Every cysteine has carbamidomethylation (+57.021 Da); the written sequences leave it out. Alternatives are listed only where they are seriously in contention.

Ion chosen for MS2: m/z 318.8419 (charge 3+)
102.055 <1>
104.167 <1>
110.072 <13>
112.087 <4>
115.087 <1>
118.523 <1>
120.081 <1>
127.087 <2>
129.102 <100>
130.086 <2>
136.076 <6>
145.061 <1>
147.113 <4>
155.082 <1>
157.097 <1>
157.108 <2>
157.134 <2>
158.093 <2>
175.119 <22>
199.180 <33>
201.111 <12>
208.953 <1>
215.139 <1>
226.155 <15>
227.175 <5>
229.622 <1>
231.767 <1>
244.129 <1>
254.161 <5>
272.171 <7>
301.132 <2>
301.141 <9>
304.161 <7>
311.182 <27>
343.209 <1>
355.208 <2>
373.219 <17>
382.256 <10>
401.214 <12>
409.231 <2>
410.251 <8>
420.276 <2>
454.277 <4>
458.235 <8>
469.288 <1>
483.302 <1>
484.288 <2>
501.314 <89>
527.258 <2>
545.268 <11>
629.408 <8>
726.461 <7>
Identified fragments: y1 +R (175.119) | y2 +E (304.161) | y3 +P (401.214) | y3^2 (201.111) | y4 +G (458.235) | y4^2 (229.622) | y5 +S (545.268) | b2 +RP (254.161) | b3 +G (311.182) | b4 +V (410.251) | y1-18 (157.108) | y1-17 (158.093) | y5-18 (527.258) | a4 (382.256) | int(GVS) (244.129) | immonium E (102.055) | immonium R-17 (112.087)
Best match: RPGVSGPER (0.99)
Mods: none; Formula: C39H67N15O13; Error: -0.4 ppm; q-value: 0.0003

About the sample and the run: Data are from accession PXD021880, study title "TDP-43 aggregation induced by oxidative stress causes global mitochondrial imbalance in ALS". Source species: Mus musculus. The protein sample was treated with trypsin for digestion. Analysis was carried out on Q Exactive HF. Where isotope peaks gave a fragment's charge, it was converted to its singly charged m/z.